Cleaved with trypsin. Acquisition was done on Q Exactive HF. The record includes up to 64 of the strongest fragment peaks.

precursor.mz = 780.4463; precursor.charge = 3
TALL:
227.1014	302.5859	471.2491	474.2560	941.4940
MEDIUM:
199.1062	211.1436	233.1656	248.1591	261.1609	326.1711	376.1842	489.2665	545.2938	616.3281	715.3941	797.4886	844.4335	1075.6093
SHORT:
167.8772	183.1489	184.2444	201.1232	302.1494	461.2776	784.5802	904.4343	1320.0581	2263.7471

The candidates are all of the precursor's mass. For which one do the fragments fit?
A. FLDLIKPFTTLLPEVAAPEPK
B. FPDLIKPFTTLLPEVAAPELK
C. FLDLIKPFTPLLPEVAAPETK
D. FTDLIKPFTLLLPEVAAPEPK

FLDLIKPFTPLLPEVAAPETK, candidate C. Matched ions (b and y): 4 for A, 0 for B, 12 for C and 0 for D.

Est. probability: 99%
Annotated peaks: 248.1591 [y2]; 474.2560 [y4]; 545.2938 [y5]; 616.3281 [y6]; 715.3941 [y7]; 844.4335 [y8]; 941.4940 [y9]; 471.2491 [y9^2+]; 261.1609 [b2]; 376.1842 [b3]; 489.2665 [b4]; 1075.6093 [b9]; 233.1656 [a2]; 183.1489 [internal PL-CO]; 199.1062 [internal TP]; 211.1436 [internal PL]; 227.1014 [internal PE]; 326.1711 [internal PEV]